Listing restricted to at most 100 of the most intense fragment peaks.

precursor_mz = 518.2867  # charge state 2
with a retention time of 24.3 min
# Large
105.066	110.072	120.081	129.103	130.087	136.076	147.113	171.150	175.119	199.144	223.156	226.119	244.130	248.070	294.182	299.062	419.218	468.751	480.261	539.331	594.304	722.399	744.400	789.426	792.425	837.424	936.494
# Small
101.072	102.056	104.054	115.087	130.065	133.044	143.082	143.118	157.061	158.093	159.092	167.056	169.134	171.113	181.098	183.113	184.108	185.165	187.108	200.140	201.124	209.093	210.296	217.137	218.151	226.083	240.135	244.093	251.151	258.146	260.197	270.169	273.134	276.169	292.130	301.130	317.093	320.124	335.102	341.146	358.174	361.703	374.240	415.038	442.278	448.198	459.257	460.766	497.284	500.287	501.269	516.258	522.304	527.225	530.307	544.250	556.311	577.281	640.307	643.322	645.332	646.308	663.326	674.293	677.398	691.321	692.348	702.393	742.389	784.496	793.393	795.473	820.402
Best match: VVDKNWFK (prob. 99%)
PTMs: none | Calculated mass: 1034.5549 Da | Precursor mass error: +3.8 ppm | Explained intensity: 49% | Bond coverage: 7 of 7 | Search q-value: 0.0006 | Protein: Neutral and basic amino acid transport protein rBAT-like (LOC116304662, A0A6P8ITS1) | Location: 76-83 | Precursor neutral mass: 1034.559 Da
Interpreted peaks: 147.113 [y1] | 294.182 [y2] | 480.261 [y3] | 594.304 [y4] | 722.399 [y5] | 361.703 [y5++] | 837.424 [y6] | 419.218 [y6++] | 936.494 [y7] | 468.751 [y7++] | 199.144 [b2] | 556.311 [b5] | 742.389 [b6] | 129.103 [y1-H2O] | 130.087 [y1-NH3] | 276.169 [y2-H2O] | 577.281 [y4-NH3] | 820.402 [y6-NH3] | 171.150 [a2] | 358.174 [internal-DKN] | 448.198 [internal-NWF] | 544.250 [internal-DKNW] | 120.081 [imm. F] | 159.092 [imm. W]

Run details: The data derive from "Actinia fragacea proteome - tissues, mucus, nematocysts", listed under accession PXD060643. The material is from Actinia fragacea. Proteins were cut into peptides with trypsin. For these measurements the instrument was Q Exactive HF and fragmentation was done by HCD.